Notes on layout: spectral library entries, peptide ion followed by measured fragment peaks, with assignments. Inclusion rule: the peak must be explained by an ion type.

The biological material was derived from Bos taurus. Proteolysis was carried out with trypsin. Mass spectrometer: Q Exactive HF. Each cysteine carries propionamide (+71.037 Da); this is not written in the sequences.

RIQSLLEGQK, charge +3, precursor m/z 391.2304
774.431; 2 [y7]
711.446; 3 [b6]
687.403; 2 [y6]
683.453; 2 [a6]
598.365; 25 [b5]
581.338; 3 [b5-NH3]
580.354; 3 [b5-H2O]
574.318; 33 [y5]
570.371; 11 [a5]
557.290; 1 [y5-NH3]
485.282; 47 [b4]
467.271; 18 [b4-H2O]
461.234; 26 [y4]
457.287; 9 [a4]
443.223; 12 [y4-H2O]
398.250; 11 [b3]
332.192; 22 [y3]
315.164; 3 [y3-NH3]
315.130; 2 [internal EGQ]
297.118; 3 [internal EGQ-H2O]
290.682; 1 [b5-H2O^2]
287.662; 3 [y5^2]
275.169; 1 [y2]
270.192; 8 [b2]
258.144; 5 [y2-NH3]
257.160; 2 [y2-H2O]
243.132; 6 [internal LE]
234.139; 7 [b4-H2O^2]
215.138; 5 [internal LE-CO]
199.628; 3 [b3^2]
186.087; 5 [internal GQ]
147.112; 10 [y1]
130.087; 5 [y1-NH3]
129.102; 10 [y1-H2O]
102.055; 4 [imm(E)]
101.071; 8 [imm(Q)]
86.097; 100 [imm(L/I)]
84.081; 5 [imm(K-NH3)]
84.045; 7 [imm(E-H2O)]
How sure: very high

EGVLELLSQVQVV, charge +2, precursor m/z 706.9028
1068.590; 26 [b10]
969.525; 29 [b9]
754.428; 57 [b7]
736.430; 20 [b7-H2O]
641.350; 64 [b6]
623.338; 35 [b6-H2O]
613.353; 18 [a6]
528.266; 37 [b5]
510.254; 39 [b5-H2O]
500.269; 15 [a5]
443.224; 27 [internal SQVQ]
399.222; 25 [b4]
381.213; 21 [b4-H2O]
356.220; 32 [internal LEL]
327.202; 37 [y3-H2O]
315.166; 24 [internal SQV]
286.140; 42 [b3]
270.180; 16 [internal GVL]
217.154; 100 [y2]
187.072; 43 [b2]
118.086; 37 [y1]
101.071; 76 [imm(Q)]
How sure: very high

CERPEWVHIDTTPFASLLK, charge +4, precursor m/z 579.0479
1108.483; 15 [b8]
971.441; 85 [b7]
943.438; 16 [a7]
775.472; 82 [y7]
770.352; 23 [b12^2 M+1]
769.855; 21 [b12^2]
760.854; 37 [b12-H2O^2]
719.329; 25 [b11^2]
710.324; 86 [b11-H2O^2]
678.420; 69 [y6]
668.804; 91 [b10^2]
611.289; 39 [b9^2]
554.753; 88 [b8^2]
531.353; 80 [y5]
460.310; 38 [y4]
388.238; 100 [y7^2]
316.163; 13 [internal PFA]
272.160; 16 [internal ASL]
260.196; 35 [y2]
254.148; 19 [internal ASL-H2O]
187.143; 13 [y3^2]
How sure: very high

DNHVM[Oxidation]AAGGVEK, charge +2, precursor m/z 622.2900
877.441; 20 [y9]
869.352; 26 [b9]
778.375; 57 [y8]
714.376; 69 [y8-CH4SO]
613.775; 43 [precursor-NH3^2]
613.242; 23 [b5]
507.754; 67 [y10^2]
475.755; 21 [y10-CH4SO^2]
466.208; 28 [b4]
439.221; 22 [y9^2]
367.138; 100 [b3]
349.125; 30 [b3-H2O]
258.144; 33 [y2-H2O]
147.112; 40 [y1]
130.086; 19 [y1-NH3]
129.102; 37 [y1-H2O]
110.071; 51 [imm(H)]
How sure: very high